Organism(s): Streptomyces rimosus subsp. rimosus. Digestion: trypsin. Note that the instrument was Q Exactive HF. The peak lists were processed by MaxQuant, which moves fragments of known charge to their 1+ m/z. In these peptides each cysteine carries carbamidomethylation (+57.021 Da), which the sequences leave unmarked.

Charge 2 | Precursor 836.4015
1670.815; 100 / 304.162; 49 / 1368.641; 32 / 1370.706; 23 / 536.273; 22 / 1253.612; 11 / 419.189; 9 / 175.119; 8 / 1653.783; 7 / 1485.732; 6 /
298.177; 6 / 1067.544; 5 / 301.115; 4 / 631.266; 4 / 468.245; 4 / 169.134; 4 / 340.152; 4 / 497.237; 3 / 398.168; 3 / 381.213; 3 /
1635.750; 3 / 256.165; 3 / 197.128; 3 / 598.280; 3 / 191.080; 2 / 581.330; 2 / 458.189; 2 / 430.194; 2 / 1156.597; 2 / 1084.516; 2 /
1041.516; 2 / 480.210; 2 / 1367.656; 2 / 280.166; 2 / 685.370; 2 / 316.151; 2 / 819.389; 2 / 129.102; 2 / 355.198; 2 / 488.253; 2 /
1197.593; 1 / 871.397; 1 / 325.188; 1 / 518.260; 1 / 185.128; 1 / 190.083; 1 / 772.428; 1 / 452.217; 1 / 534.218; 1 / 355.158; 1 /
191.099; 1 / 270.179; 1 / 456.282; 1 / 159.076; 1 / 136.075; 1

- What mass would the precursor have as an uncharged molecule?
  First m/z − 1.00728, then × 2: 1670.788 Da.

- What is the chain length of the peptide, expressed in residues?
  Peptide length = 15 residues.

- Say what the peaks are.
  - 175.119: y1
- 304.162: y2
- 419.189: y3
- 534.218: y4
- 631.266: y5
- 1370.706: y12
- 1485.732: y13
- 458.189: b5
- 1253.612: b12
- 1368.641: b13
- 871.397: y7-NH3
- 1197.593: y10-NH3
- 159.076: a2
- 430.194: a5
- 270.179: int GVI

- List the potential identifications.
  GEDGVINVTRPN[+0.9840]DER - 0.99

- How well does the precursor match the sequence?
  Theoretical m/z 836.4003; mass error +1.5 ppm.